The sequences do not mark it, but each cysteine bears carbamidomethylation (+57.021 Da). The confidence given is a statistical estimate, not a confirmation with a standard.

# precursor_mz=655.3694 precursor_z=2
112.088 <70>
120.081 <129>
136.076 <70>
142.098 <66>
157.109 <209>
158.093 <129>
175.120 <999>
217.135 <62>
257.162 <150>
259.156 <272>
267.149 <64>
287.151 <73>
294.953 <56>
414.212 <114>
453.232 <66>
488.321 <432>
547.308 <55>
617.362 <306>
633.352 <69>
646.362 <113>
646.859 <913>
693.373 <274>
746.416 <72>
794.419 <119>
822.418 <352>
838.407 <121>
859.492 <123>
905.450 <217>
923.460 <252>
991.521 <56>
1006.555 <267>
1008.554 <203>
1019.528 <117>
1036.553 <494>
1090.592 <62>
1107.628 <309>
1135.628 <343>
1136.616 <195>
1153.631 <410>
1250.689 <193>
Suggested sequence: RFFLEETLVR
Match confidence: 99%
PTMs: none
Calculated mass: 1308.7190 Da
Mass error: +4.0 ppm
Bond coverage: 9 of 9
Protein match: Opioid growth factor receptor (OGFR, Q9NZT2)
Protein positions: 234-243
Species: Homo sapiens
Measured neutral mass: 1308.724 Da
Ions assigned:
Imm-R-NH3 112.088
Imm-F 120.081
y1-H2O 157.109
y1-NH3 158.093
y1 175.120
y2-NH3 257.162
b2-NH3 287.151
b7-H2O 2+ 453.232
y4 488.321
b4-NH3 547.308
y5 617.362
precursor-H2O 2+ 646.362
precursor-NH3 2+ 646.859
b5 693.373
y6 746.416
a6 794.419
b6 822.418
y7 859.492
b7-H2O 905.450
b7 923.460
y8 1006.555
a8 1008.554
b8-NH3 1019.528
b8 1036.553
a9 1107.628
b9 1135.628
y9-NH3 1136.616
y9 1153.631

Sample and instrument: The sample derives from Homo sapiens. The fragmentation method was HCD.